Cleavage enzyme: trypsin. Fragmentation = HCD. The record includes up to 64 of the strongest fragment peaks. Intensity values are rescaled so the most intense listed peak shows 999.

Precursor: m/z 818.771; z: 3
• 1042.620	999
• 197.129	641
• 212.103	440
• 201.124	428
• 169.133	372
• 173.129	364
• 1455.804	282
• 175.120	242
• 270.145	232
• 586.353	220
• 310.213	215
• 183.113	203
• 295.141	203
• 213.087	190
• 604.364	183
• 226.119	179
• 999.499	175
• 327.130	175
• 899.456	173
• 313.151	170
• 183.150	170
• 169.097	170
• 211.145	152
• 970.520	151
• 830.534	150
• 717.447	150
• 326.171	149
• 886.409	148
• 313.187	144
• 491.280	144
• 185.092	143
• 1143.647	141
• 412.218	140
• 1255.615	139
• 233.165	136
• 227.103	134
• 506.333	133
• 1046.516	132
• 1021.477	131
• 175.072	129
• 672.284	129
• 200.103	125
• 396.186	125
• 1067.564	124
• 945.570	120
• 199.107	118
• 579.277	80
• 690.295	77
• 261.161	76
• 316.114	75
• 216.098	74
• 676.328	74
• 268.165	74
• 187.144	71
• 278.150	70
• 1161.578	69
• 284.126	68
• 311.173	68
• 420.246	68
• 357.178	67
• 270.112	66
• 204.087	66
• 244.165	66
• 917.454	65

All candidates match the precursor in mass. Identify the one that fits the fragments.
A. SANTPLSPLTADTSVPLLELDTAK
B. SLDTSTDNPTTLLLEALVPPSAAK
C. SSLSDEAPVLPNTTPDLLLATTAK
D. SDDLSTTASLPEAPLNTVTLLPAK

Select C (SSLSDEAPVLPNTTPDLLLATTAK).

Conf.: confident
Assignments:
175.07 b2
201.12 y2-NH3
268.17 internal APV
270.15 b3-H2O
295.14 internal PNT-H2O
310.21 internal PVL
313.15 internal PNT
316.11 internal DEA
326.17 internal PDL
357.18 b4-H2O
420.25 y4
491.28 y5
586.35 y6-H2O
604.36 y6
672.28 b7-H2O
690.30 b7
717.45 y7
830.53 y8
886.41 b9
945.57 y9
999.50 b10
1042.62 y10
1143.65 y11
1455.80 y14